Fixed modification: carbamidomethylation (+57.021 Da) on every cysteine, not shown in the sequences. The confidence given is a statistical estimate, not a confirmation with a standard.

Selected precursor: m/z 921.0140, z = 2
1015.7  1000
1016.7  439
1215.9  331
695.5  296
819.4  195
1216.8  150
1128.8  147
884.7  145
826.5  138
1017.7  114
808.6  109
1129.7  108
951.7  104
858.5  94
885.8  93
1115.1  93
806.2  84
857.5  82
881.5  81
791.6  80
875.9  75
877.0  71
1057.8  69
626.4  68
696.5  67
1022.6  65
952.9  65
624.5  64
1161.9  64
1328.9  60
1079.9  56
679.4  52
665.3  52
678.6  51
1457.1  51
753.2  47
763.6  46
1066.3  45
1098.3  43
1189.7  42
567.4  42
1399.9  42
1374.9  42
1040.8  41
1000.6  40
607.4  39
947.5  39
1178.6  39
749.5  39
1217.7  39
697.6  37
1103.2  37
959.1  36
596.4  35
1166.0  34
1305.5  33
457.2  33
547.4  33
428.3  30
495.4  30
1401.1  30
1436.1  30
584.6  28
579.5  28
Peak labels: 819.4 y8, 1015.7 y10 +PV, 1128.8 y11 +L, 1215.9 y12 +S, 1328.9 y13 +L, 1399.9 y14 +A, 626.4 b7, 826.5 b9 +SL, 1022.6 b11 +PV, 495.4 b6-H2O, 695.5 b8-H2O, 808.6 b9-H2O, 1189.7 b13-H2O, 696.5 b8-H2O iso1, 1016.7 y10 iso1, 1129.7 y11 iso1, 1216.8 y12 iso1, 1401.1 y14 iso1
Call: GEVVGALSLPVGQGAVM[+15.9949]LK
Match confidence: high
Mods: oxidation on M17
Calculated mass: 1840.0128 Da
Error: +0.3 ppm
Bonds covered: 6 of 18
Measured neutral mass: 1840.013 Da
Residues the ladder does not order: G1-G5, P10-V11, G12-K19

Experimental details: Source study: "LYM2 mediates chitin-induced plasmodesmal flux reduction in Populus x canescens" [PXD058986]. The sample material stems from Populus tremula x Populus alba. Cleaved with trypsin. The experiment used LTQ Orbitrap Velos as its mass spectrometer. Fragment m/z values are accurate only to about 0.5.